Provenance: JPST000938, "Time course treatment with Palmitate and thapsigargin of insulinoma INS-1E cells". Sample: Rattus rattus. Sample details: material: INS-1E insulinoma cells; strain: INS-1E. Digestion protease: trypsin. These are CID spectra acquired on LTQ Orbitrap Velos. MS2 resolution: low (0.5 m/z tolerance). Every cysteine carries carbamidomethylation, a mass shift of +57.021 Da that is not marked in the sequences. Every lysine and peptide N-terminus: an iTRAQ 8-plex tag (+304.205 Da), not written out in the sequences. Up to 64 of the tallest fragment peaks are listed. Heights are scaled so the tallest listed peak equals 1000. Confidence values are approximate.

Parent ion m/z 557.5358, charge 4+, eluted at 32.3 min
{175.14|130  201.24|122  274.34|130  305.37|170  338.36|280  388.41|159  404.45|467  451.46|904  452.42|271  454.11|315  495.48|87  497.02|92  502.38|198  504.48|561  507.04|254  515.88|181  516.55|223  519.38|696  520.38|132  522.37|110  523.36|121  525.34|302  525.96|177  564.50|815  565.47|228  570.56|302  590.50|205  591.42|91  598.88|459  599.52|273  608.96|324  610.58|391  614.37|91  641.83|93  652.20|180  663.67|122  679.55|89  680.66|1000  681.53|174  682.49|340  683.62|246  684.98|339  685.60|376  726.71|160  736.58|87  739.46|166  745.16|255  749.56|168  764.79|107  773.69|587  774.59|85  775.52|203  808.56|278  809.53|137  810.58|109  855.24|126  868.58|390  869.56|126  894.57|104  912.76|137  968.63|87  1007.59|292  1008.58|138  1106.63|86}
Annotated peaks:
175.14,y1 +R
274.34,y2 +V
388.41,y3 +N
502.38,y4 +N
525.34,y6^2+ +DK
598.88,y7^2+ +M[Oxidation]
680.66,y8^2+ +Y
454.11,y8^3+
745.16,y9^2+ +E
773.69,y10^2+ +G
570.56,y11^3+ +Y
912.76,y12^2+ +D
608.96,y12^3+
404.45,b1 +V
519.38,b2 +D
682.49,b3 +Y
739.46,b4 +G
868.58,b5 +E
968.63,b11-H2O^2+
516.55,b6^2+ or y6-H2O^2+
520.38,b2 iso1
869.56,b5 iso1
Possible identities:
* VDYGEYM[Oxidation]DKNNVR - 0.99
PTMs: oxidation on M7
Molecular formula: C82[13C]14H151N25[15N]2O31S
Calculated mass: 2226.1200 Da
Intensity explained: 43%
Source protein: Single-stranded DNA-binding protein, mitochondrial (Ssbp1, P28042)
Residues: 114-126
Order not shown by the fragments: D8-K9